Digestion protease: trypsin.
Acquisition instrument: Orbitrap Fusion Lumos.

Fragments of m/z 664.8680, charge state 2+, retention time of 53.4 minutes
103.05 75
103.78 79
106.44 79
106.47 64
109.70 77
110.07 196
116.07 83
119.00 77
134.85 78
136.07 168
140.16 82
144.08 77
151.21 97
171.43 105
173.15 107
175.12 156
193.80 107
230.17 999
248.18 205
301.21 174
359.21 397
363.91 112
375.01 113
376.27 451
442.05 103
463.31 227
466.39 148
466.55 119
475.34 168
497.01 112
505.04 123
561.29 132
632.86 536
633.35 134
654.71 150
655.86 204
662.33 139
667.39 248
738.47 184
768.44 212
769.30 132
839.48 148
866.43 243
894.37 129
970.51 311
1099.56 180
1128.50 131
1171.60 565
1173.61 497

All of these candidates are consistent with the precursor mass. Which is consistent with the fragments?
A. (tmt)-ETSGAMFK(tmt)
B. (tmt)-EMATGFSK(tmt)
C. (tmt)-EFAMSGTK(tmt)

The answer is B.

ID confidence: almost certain
Fragment matches: 376.27 (y1 +K(tmt)) | 463.31 (y2 +S) | 667.39 (y4 +GF) | 768.44 (y5 +T) | 839.48 (y6 +A) | 970.51 (y7 +M) | 359.21 (b1 +(tmt)-E) | 561.29 (b3 +MA) | 662.33 (b4 +T) | 866.43 (b6 +GF) | 655.86 (prec-H2O++) | 230.17 (tag ion)